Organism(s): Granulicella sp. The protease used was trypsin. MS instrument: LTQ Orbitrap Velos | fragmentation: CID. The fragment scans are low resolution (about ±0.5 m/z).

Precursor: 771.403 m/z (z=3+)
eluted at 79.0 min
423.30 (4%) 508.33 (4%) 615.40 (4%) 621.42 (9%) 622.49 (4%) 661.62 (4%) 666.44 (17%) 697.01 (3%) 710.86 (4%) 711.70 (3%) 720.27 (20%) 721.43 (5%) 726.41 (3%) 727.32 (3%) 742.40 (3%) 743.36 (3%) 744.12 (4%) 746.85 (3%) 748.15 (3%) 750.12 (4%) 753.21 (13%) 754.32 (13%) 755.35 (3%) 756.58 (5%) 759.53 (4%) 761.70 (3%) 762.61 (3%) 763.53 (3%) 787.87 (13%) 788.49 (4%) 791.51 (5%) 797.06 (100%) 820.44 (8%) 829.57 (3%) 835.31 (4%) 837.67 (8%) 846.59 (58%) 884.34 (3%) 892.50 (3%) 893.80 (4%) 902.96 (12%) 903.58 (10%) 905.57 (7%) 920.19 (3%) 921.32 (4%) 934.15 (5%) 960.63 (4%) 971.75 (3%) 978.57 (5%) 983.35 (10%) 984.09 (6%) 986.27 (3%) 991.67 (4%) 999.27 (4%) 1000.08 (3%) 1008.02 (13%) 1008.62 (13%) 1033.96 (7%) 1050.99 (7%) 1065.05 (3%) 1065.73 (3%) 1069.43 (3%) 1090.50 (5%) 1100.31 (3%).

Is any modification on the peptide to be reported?
Yes, namely cyclisation to pyroglutamate on the N-terminus.

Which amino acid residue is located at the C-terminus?
It is arginine (R).

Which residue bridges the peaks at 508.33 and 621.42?
The separation is 113.09, consistent with leucine or isoleucine (L/I) at residue mass 113.08.

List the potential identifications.
[-17.0265]-QSVPLLVAEAPFVGTGMEGVTAR - 99%

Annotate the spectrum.
b5 = 508.33, y6-17 = 615.40, b6 = 621.42, b6 M+1 = 622.49, y16-18^2+ = 787.87, b8 = 791.51, y16^2+ = 797.06, y8 = 820.44, y17-18^2+ = 837.67, y17^2+ = 846.59, y18^2+ = 902.96, y10 = 978.57, b20^2+ = 983.35, b10 = 991.67, y20^2+ = 1008.02

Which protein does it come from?
DNA-directed RNA polymerase subunit beta (rpoB, A0A7W8E3P8, Granulicella aggregans), residues 798 to 820 (not unique: other genes encoding it, 1).

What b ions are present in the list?
b5, b6, b8, b10 and b20.

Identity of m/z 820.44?
The peak at m/z 820.44 belongs to y8, i.e. the last 8 residues (GMEGVTAR), charge 1+.

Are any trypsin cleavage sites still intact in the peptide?
No missed sites.